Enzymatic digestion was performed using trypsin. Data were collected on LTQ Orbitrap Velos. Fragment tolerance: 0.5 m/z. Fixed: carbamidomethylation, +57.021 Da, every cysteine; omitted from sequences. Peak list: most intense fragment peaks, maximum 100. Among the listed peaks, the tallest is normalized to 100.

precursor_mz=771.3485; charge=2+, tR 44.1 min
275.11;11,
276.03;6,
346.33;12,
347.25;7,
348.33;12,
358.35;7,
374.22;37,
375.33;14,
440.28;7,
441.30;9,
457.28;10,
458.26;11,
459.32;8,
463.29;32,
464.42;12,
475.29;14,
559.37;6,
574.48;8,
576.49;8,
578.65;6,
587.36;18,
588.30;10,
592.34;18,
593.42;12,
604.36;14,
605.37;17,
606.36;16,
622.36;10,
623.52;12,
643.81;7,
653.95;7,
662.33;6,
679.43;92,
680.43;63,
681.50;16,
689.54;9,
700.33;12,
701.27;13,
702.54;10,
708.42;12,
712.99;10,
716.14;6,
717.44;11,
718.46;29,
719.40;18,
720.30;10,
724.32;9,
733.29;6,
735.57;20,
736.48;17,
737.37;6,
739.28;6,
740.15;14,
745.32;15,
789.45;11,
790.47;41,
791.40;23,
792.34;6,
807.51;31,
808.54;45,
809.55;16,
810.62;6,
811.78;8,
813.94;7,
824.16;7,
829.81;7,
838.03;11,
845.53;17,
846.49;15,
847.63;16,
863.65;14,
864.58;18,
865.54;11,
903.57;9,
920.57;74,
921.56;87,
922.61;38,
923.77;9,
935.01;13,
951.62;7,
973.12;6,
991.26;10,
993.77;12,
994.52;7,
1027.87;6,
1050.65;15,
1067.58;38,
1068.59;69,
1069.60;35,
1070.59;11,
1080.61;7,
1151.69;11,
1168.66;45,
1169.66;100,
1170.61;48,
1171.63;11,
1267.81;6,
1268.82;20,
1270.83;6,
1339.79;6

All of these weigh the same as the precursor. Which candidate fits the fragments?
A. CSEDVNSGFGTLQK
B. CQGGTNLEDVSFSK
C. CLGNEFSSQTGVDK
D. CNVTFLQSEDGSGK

Which one? D, CNVTFLQSEDGSGK.

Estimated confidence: very high, 99%
Annotation:
  679.43 y7
  920.57 y9
  1168.66 y11
  790.47 y8-NH3
  1067.58 y10
  374.22 b3
  463.29 y5
  807.51 y8
  718.46 b6-NH3
  791.40 y8-NH3 M+1
  735.57 b6
  592.34 y6
  845.53 b7-H2O
  605.37 b5-NH3
  475.29 b4
  863.65 b7
  604.36 b5-H2O
  464.42 y5 M+1
  348.33 y4
  346.33 a3
  275.11 b2
  717.44 b6-H2O
  789.45 y8-H2O
  458.26 b4-NH3
  457.28 b4-H2O
  622.36 b5
  1267.81 y12
  662.33 y7-NH3